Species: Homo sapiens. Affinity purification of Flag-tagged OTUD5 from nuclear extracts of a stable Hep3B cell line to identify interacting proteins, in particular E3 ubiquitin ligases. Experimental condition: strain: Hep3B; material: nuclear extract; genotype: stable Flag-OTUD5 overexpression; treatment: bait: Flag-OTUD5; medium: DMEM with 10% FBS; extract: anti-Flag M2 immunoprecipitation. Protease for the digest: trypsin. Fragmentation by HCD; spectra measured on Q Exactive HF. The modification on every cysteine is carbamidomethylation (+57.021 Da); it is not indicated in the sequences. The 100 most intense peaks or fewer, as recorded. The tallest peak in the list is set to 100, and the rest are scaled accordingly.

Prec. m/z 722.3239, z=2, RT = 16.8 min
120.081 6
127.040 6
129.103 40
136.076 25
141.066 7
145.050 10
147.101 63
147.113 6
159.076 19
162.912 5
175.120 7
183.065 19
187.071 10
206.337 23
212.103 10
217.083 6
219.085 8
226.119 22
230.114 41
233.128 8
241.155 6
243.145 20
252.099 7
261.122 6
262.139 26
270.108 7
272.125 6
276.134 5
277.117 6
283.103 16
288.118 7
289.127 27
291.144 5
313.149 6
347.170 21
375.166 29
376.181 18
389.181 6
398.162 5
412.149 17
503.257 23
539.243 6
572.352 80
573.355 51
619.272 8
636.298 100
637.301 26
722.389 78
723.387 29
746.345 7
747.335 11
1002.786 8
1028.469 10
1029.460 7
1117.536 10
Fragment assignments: y2 at 262.139; y3 at 376.181; y4 at 539.243; y5 at 636.298; y8 at 1028.469; b2 at 187.071; b3 at 288.118; y5-NH3 at 619.272; y6-H2O at 746.345; y6-NH3 at 747.335; b3-H2O at 270.108; b4-H2O at 398.162; a2 at 159.076; int. PYN at 375.166; int. YQP at 389.181; int. PYNK at 503.257; Y immonium at 136.076; y5 isotope at 637.301
Peptide candidates:
1. ADTQTYQPYNKD (prob. 0.99)
Cleavages seen: 7 of 11; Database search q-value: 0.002; Species: Homo sapiens; Measured neutral mass: 1442.633 Da; Termini: one end was not made by the enzyme; Order not shown by the fragments: A1-D2, T5-Q7, K11-D12